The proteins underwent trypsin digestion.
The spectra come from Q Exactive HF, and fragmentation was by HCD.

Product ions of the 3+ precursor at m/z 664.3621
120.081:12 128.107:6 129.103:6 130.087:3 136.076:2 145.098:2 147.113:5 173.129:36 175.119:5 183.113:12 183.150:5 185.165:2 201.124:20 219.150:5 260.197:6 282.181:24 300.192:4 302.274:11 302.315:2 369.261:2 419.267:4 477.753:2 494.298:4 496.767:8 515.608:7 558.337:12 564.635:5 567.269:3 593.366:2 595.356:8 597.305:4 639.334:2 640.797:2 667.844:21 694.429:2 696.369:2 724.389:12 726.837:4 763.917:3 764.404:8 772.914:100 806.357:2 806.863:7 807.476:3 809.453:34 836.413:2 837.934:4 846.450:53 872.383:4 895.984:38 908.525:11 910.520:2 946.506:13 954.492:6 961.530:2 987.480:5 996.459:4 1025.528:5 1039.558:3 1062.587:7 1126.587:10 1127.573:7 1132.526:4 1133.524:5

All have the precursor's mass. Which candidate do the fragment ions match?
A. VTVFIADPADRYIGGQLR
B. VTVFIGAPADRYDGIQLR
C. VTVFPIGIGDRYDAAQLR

C fits best. Matching b and y ions: 7 for A, 7 for B and 12 for C.

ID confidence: 99%
Labelled peaks: [(772.914, "y14²⁺"), (846.450, "y15²⁺"), (895.984, "y16²⁺"), (173.129, "a2"), (282.181, "b3-H2O"), (667.844, "y12²⁺"), (201.124, "b2"), (946.506, "y17²⁺"), (558.337, "y5"), (724.389, "y13²⁺"), (120.081, "imm(F)"), (183.113, "b2-H2O"), (496.767, "y8²⁺"), (764.404, "y14-NH3²⁺"), (564.635, "y15³⁺"), (175.119, "y1"), (837.934, "y15-NH3²⁺"), (300.192, "b3"), (136.076, "imm(Y)"), (639.334, "y11²⁺")]
Apparently also in the isolation window: LVRPEVDVMC(+57.02)TAFHDNEETFLK (4+), giving y1 147.113, y2 260.197, b3 369.261, b5 595.356, b6 694.429, b7 809.453, b8 908.525, b9 1039.558, y9 1132.526